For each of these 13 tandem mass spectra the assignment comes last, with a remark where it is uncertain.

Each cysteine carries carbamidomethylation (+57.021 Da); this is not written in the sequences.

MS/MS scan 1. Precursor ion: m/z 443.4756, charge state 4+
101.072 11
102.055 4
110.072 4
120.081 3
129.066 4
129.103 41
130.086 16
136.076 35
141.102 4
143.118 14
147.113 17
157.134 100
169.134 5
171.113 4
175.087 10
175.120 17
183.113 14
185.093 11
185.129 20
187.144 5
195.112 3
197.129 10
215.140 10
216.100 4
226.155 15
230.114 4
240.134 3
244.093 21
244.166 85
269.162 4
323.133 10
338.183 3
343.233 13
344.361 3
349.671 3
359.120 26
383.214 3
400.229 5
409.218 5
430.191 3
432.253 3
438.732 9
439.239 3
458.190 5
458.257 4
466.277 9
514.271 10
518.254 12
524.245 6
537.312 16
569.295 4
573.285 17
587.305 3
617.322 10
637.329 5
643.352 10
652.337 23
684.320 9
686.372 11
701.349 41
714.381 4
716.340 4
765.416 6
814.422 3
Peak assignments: imm. Q (101.072); imm. E (102.055); y1-18 (129.103); y1-17 (130.086); imm. Y (136.076); y1 (147.113); y4^2 (269.162); y6^2 (383.214); y7-17^2 (438.732); y3 (466.277); y4 (537.312); y5 (652.337); y6 (765.416)
Plausible peptides:
1. NNKEYQTQIDAYRK (prob. 0.90)
Modifications: none | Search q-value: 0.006 | Protein: Eukaryotic translation initiation factor 3 subunit C (nip-1, Q7SBD4) | Species: Neurospora crassa

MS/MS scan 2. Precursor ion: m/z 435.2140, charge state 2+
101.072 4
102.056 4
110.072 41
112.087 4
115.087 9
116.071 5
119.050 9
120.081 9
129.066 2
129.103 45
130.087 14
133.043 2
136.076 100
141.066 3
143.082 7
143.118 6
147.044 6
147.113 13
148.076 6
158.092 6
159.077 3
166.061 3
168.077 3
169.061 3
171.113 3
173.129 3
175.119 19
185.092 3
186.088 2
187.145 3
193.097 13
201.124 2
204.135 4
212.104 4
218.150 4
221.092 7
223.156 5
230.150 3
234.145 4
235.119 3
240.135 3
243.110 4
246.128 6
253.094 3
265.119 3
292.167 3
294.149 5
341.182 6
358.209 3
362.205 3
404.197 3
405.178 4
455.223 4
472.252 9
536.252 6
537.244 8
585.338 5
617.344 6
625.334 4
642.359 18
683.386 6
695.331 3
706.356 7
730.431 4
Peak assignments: imm. Q (101.072); y1-18 (129.103); y1-17 (130.087); imm. Y (136.076); y1 (147.113); a2 (193.097); b2 (221.092); y2-64 (230.150); y2 (294.149); y3-64 (358.209); y3-18 (404.197); y3-17 (405.178); y4-64 (472.252); y4 (536.252); y5-64 (585.338); y6-64 (642.359); y6 (706.356)
Plausible peptides:
1. YGLNQM[+15.9949]K (prob. 0.85)
2. AAAYMSAGK (prob. 0.10)
Another sequence also explains some of the peaks.
Modifications: oxidation on M6

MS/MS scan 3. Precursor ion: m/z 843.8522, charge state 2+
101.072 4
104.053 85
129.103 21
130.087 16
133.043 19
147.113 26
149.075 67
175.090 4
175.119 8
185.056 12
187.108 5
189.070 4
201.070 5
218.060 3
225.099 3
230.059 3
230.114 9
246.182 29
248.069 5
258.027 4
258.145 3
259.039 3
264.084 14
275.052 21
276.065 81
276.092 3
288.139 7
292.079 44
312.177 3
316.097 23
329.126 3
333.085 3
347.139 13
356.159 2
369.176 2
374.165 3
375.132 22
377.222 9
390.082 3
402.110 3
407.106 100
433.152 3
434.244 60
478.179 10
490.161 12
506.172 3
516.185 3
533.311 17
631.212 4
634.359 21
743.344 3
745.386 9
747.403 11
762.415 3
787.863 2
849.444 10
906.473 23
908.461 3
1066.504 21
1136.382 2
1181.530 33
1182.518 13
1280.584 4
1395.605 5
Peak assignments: imm. Q (101.072); imm. M (104.053); y1-18 (129.103); y1-17 (130.087); imm. C(cam) (133.043); y1 (147.113); int GM (189.070); int CG (218.060); int QT (230.114); y2 (246.182); int CD-28 (248.069); int TVG (258.145); a2 (264.084); int CD (276.065); int VGM (288.139); b2 (292.079); int DCG (333.085); int GSQT (374.165); int CDV (375.132); y3 (377.222); b3 (407.106); int CGSQ (433.152); y4 (434.244); a4 (478.179); int CDVD (490.161); b4 (506.172); y5 (533.311); y6 (634.359); y7-17 (745.386); y7 (762.415); y8 (849.444); y9 (906.473); y10 (1066.504); b10-18 (1136.382); y11 (1181.530)
Plausible peptides:
1. MCDVDCGSQTVGMVK (prob. 0.99)
Modifications: only the fixed ones | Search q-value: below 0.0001 | Protein: Phosphomevalonate kinase (NCU08671, Q7S8W4) | Species: Neurospora crassa

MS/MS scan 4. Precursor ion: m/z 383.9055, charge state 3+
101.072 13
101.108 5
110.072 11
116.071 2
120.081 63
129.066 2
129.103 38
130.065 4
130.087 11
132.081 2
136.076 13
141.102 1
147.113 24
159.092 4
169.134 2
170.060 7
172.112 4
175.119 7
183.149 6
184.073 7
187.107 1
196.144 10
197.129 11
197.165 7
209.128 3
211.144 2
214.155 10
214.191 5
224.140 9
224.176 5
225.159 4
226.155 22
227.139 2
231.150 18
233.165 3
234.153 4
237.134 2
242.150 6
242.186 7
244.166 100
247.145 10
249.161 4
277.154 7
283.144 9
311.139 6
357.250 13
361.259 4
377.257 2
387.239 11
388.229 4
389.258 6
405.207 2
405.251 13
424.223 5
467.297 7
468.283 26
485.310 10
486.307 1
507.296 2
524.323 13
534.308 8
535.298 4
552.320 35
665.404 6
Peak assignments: imm. Q (101.072); a1 (101.108); imm. F (120.081); y1-18 (129.103); y1-17 (130.087); imm. Y (136.076); y1 (147.113); int LP-28 (183.149); int LP (211.144); int IQ-28 (214.155); a2 (214.191); b2-18 (224.176); b2-17 (225.159); y2-18 (226.155); y2-17 (227.139); int IQ (242.150); b2 (242.186); y2 (244.166); y6^3 (249.161); int LY (277.154); int YF-28 (283.144); int YF (311.139); y3 (357.250); a3 (377.257); b3-18 (387.239); b3 (405.251); int LYF (424.223); y4-18 (467.297); y4-17 (468.283); y4 (485.310); a4 (524.323); b4-18 (534.308); b4-17 (535.298); b4 (552.320); b5 (665.404)
Plausible peptides:
1. KLYFIQLPK (prob. 0.99)
Modifications: none | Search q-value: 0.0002 | Protein: Cleavage and polyadenylation specificity factor subunit 5 (NCU09014, Q7S0R9) | Species: Neurospora crassa

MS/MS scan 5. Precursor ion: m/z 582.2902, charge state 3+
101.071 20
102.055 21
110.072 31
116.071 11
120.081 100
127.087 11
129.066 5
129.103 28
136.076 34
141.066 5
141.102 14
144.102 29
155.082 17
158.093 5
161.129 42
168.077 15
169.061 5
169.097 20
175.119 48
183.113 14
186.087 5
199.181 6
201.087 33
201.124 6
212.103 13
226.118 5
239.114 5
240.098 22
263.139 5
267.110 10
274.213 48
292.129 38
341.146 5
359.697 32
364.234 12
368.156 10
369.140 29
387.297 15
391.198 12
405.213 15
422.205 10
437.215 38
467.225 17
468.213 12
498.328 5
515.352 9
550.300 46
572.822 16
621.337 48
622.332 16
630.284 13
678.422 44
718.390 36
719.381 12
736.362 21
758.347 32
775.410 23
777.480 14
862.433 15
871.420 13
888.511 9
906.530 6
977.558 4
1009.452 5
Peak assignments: imm. E (102.055); imm. H (110.072); imm. F (120.081); y1-17 (158.093); y1 (175.119); a2 (199.181); int GPA (226.118); int GFS (292.129); y6^2 (359.697); b3 (364.234); y3 (437.215); y4 (550.300); y5 (621.337); y6 (718.390); b7 (736.362); y7 (775.410); y8 (862.433)
Plausible peptides:
1. ILHEEGGFSGPALFDR (prob. 0.99)
Modifications: none | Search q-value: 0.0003 | Protein: Dihydroorotate reductase PyrE (NCU06532, Q7S895) | Species: Neurospora crassa

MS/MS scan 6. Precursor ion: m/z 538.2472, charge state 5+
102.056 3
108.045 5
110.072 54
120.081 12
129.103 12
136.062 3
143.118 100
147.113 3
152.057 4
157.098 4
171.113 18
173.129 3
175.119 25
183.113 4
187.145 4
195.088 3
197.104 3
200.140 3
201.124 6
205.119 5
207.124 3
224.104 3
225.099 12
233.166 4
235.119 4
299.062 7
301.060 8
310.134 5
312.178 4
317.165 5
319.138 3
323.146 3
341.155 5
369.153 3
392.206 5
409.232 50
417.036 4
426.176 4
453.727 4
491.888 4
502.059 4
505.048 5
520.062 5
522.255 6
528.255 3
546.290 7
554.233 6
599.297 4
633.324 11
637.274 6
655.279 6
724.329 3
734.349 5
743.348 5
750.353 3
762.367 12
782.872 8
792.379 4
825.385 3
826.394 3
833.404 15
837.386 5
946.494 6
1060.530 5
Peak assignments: imm. E (102.056); imm. H (110.072); a2 (143.118); b2 (171.113); int LS-28 (173.129); y1 (175.119); int LS-18 (183.113); int HG (195.088); int SH-28 (197.104); a3 (200.140); int LS (201.124); y3^2 (205.119); int HP-28 (207.124); int SH (225.099); int HP (235.119); y2 (312.178); y5^2 (317.165); int HGQ (323.146); int GSSH (369.153); y3-17 (392.206); y3 (409.232); y9-17^2 (522.255); y4 (546.290); y10^2 (599.297); y5 (633.324); y14-98^2 (734.349); y6 (762.367); y15-98^2 (782.872); b9 (825.385); y16-98^2 (826.394); y7 (833.404); y8 (946.494); y9 (1060.530)
Plausible peptides:
1. GLGSSHGQTLSPGGS[+79.9663]SHNLAESHPHR (prob. 0.40)
2. GLGSSHGQTLSPGGSS[+79.9663]HNLAESHPHR (prob. 0.30)
3. GLGSSHGQTLS[+79.9663]PGGSSHNLAESHPHR (prob. 0.25)
Too few site-determining ions to place the modification firmly.
Protein: MHD domain-containing protein (NCU04427, Q7RZ47) | Species: Neurospora crassa

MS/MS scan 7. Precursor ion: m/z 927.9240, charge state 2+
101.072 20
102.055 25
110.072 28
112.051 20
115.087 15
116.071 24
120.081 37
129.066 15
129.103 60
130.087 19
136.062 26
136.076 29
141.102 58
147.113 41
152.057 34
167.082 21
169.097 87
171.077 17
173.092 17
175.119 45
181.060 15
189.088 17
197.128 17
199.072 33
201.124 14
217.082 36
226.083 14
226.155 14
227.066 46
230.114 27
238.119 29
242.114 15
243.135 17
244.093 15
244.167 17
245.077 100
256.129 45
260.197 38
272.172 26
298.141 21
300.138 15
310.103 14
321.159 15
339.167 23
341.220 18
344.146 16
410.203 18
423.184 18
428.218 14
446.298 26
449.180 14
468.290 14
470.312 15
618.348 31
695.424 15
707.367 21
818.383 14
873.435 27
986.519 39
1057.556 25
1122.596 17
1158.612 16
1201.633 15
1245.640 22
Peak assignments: a1 (102.055); y1-18 (129.103); y1-17 (130.087); y1 (147.113); a2 (217.082); b2-18 (227.066); int PAS-18 (238.119); int ADG (244.093); b2 (245.077); int PAS (256.129); y2 (260.197); b3 (344.146); b4-18 (423.184); int PASTA (428.218); y4 (446.298); y6 (618.348); y15-98^2 (707.367); y9-98 (873.435); y10-98 (986.519); y11-98 (1057.556); y12-98 (1158.612); y13-98 (1245.640)
Plausible peptides:
1. EDVPASTALS[+79.9663]ADGDSVLK (prob. 0.99)
Modifications: phosphorylation on S10 | Protein: Apopolysialoglycoprotein (NCU02006, Q7SFM6) | Species: Neurospora crassa

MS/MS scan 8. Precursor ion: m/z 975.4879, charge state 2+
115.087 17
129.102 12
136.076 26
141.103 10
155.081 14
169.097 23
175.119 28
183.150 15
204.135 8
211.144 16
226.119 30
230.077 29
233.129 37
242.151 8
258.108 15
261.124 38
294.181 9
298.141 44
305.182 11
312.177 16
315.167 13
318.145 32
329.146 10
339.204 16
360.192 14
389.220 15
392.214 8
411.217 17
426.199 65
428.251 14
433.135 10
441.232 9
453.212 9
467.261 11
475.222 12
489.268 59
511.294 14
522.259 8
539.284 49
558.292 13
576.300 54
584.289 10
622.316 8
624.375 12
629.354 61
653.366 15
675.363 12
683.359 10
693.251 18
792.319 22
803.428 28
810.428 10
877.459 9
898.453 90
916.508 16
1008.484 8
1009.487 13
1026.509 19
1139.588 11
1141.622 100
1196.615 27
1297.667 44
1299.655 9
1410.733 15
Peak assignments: y1-18 (129.102); imm. Y (136.076); y2 (204.135); b2 (230.077); int IGA (242.151); y3 (305.182); int GAVS (315.167); int YGP (318.145); int PQI (339.204); int PYV (360.192); y4 (392.214); b4-17 (433.135); int PQIGA (467.261); y5 (489.268); y6-18 (558.292); y6 (576.300); y7 (675.363); b6-17 (693.251); b7-17 (792.319); y9 (803.428); y10 (916.508); y12 (1141.622)
Plausible peptides:
1. DNYGPYVPQIGAVSPSTGK (prob. 0.99)
Modifications: none | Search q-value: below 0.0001 | Protein: Ornithine aminotransferase (ota, U9W8E1) | Species: Neurospora crassa

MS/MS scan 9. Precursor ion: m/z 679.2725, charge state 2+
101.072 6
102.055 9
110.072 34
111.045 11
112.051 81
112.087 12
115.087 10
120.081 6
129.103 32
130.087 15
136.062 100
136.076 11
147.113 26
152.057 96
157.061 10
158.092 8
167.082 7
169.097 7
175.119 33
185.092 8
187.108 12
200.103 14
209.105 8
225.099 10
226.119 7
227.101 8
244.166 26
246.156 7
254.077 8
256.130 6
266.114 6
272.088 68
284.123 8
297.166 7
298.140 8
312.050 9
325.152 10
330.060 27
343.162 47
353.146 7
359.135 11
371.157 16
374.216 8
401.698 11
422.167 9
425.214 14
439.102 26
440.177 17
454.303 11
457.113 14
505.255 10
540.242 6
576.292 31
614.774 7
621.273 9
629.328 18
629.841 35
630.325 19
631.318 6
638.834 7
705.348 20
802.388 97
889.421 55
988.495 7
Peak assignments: imm. Q (101.072); imm. E (102.055); imm. R-17 (112.087); b2-98 (157.061); y1-17 (158.092); y1 (175.119); y2 (246.156); b3-98 (272.088); int PEA (298.140); b4-98 (371.157); y3 (374.216); y7^2 (401.698); y4 (505.255); y5 (576.292); y7 (802.388); y8 (889.421); y9 (988.495)
Plausible peptides:
1. SS[+79.9663]DVSPEAMQAR (prob. 0.60)
2. S[+79.9663]SDVSPEAMQAR (prob. 0.30)
Too few site-determining ions to place the modification firmly.
Protein: Guanine nucleotide-binding protein beta subunit (gnb-1, F5HH30) | Species: Neurospora crassa

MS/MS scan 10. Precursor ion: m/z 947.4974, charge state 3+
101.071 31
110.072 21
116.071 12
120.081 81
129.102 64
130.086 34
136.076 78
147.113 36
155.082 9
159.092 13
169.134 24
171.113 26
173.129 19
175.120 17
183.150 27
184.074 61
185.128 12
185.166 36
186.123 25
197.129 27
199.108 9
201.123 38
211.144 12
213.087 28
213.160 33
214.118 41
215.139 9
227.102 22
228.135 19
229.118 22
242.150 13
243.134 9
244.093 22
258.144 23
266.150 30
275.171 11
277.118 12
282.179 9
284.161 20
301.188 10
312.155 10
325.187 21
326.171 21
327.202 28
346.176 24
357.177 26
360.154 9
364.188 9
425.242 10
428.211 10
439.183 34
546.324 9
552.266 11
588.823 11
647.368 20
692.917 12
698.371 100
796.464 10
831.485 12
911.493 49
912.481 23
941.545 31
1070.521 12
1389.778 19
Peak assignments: imm. Q (101.071); imm. F (120.081); y1-18 (129.102); y1-17 (130.086); y1 (147.113); b2 (171.113); b3 (242.150); int AGD (244.093); int AIP (282.179); b4 (357.177); b5 (428.211); int PPED (439.183); int PPEDI (552.266); y6 (698.371)
Plausible peptides:
1. AVADAIAQLDALFEISSAGDAIPPEDIK (prob. 0.60)
2. other (prob. 0.40)

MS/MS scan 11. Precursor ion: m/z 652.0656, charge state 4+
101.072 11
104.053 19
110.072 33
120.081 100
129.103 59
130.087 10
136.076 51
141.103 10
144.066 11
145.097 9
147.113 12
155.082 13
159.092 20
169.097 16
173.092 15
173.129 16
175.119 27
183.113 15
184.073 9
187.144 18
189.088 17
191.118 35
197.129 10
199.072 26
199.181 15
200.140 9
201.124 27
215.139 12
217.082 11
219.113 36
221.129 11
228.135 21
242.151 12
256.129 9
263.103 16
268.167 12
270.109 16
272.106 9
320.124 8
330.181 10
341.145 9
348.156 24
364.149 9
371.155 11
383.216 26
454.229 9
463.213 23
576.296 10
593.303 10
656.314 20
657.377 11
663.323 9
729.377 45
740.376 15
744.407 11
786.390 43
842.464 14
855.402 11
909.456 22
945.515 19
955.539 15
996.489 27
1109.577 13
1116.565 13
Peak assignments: imm. M (104.053); imm. H (110.072); y1 (175.119); a2 (189.088); b2-18 (199.072); b2 (217.082); b3-18 (270.109); b4-18 (371.155); y3 (383.216); int PPMH (463.213); int PPMHI (576.296); y6 (656.314); y15^2 (786.390); y9 (909.456); y10 (996.489); y11 (1109.577)
Plausible peptides:
1. DTATATLASMAPPMHISPGVSADAHR (prob. 0.90)
Modifications: none | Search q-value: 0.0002 | Protein: R3H domain-containing protein (NCU05343, V5IP92) | Species: Neurospora crassa

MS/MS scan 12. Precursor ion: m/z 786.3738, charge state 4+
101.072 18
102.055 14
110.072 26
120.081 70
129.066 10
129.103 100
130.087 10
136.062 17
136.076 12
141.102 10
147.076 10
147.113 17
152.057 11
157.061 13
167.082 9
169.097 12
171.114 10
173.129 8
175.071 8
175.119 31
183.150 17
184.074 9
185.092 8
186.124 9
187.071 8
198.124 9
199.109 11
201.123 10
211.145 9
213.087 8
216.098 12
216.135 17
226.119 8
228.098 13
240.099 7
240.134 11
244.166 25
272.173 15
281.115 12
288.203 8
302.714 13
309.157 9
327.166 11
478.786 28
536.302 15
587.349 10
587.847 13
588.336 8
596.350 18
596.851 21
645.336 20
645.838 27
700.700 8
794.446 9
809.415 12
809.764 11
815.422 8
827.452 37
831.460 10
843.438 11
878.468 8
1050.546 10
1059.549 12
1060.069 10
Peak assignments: imm. Q (101.072); imm. E (102.055); imm. H (110.072); a2 (147.076); b2-18 (157.061); b2 (175.071); y1 (175.119); y3-18^2 (186.124); int SAG (216.098); b3-18 (228.098); int PTQ-18 (309.157); int PTQ (327.166); y9^2 (478.786); y10^2 (536.302); y22^3 (815.422); y15^2 (827.452); y19-18^2 (1050.546); y19^2 (1059.549)
Plausible peptides:
1. SSAGSQT[+79.9663]PTQPEHTPELKDDGGSRLPITR (prob. 0.55)
2. SSAGS[+79.9663]QTPTQPEHTPELKDDGGSRLPITR (prob. 0.10)
3. SSAGSQTPT[+79.9663]QPEHTPELKDDGGSRLPITR (prob. 0.05)
4. SS[+79.9663]AGSQTPTQPEHTPELKDDGGSRLPITR (prob. 0.05)
5. other (prob. 0.25)
Too few site-determining ions to place the modification firmly.

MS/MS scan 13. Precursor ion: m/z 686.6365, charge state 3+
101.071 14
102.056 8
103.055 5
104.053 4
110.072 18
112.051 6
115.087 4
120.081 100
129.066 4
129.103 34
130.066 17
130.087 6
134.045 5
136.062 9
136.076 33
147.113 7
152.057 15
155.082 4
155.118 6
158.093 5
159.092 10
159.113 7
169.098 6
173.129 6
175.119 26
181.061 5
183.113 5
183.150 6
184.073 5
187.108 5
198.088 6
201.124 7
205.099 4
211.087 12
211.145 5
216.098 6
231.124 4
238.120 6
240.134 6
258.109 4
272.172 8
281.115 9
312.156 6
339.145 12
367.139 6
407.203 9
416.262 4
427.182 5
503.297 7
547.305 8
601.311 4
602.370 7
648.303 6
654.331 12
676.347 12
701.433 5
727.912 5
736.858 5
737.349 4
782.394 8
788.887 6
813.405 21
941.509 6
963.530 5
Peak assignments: a1 (101.071); imm. E (102.056); imm. M (104.053); imm. H (110.072); imm. Y (136.076); y1-17 (158.093); imm. W (159.092); y1 (175.119); b2-98 (198.088); y6^2 (407.203); y3 (416.262); y4 (547.305); y5 (676.347); y11-17^2 (736.858); y12^2 (788.887); y6 (813.405); y7 (941.509)
Plausible peptides:
1. QS[+79.9663]WSQEQYKHEMQLR (prob. 0.75)
2. QSWS[+79.9663]QEQYKHEMQLR (prob. 0.20)
Too few site-determining ions to place the modification firmly.
Protein: Uncharacterized protein (NCU11323, A7UWT3) | Species: Neurospora crassa

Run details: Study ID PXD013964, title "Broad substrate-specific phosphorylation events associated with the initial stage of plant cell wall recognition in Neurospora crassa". The sample under study is from Neurospora crassa. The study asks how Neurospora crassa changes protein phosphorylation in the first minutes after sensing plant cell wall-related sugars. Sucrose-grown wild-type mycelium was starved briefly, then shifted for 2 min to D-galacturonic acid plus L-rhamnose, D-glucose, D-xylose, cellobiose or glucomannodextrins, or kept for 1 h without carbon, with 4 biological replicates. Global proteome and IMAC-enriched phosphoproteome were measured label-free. Cleaved with trypsin. Instrument for these spectra: Q Exactive.